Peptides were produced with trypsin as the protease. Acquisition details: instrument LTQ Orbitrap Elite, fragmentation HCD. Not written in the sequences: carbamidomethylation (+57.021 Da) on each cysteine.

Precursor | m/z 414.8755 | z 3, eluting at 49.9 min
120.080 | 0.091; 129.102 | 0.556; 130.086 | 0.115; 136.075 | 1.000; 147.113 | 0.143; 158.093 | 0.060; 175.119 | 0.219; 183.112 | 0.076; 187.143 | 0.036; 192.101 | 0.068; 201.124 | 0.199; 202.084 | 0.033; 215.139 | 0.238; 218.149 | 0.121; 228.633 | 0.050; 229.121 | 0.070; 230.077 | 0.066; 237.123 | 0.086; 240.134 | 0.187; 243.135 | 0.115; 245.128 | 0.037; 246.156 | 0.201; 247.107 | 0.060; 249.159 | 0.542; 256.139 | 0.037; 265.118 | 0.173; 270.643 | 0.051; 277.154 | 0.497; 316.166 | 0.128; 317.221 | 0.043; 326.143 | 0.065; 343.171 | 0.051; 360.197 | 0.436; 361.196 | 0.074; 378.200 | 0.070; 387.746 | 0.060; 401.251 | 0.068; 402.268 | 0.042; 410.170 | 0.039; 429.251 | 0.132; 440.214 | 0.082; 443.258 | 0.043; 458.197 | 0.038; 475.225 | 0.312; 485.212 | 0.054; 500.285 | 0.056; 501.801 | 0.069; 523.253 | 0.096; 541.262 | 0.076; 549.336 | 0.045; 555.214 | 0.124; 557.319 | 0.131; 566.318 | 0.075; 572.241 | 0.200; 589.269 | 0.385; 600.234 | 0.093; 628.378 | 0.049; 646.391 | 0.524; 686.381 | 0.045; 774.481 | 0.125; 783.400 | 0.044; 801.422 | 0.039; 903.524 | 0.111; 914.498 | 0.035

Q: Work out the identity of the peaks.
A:
175.119 → y1 +R
246.156 → y2 +A
360.197 → y3 +N
475.225 → y4 +D
589.269 → y5 +N
277.154 → b2 +YL
440.214 → b3 +Y
541.262 → b4 +T
158.093 → y1-NH3
343.171 → y3-NH3
458.197 → y4-NH3
572.241 → y5-NH3
523.253 → b4-H2O
249.159 → a2
187.143 → TL-CO internal
215.139 → TL internal
230.077 → ND internal
237.123 → YT-CO internal
247.107 → YT-H2O internal
265.118 → YT internal
378.200 → LYT internal
136.075 → Y immonium

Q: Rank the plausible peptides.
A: YLYTLNDNAR (almost certain, 99%)

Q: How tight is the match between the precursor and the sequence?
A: Compared with the calculated m/z (414.8753), the error amounts to +0.5 ppm.

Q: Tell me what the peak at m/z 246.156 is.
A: m/z: 246.156 | Ion: y2 | Description: the last 2 residues (AR), charge 1+

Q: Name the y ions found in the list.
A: y1, y2, y3, y4 and y5.

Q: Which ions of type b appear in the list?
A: b2, b3 and b4.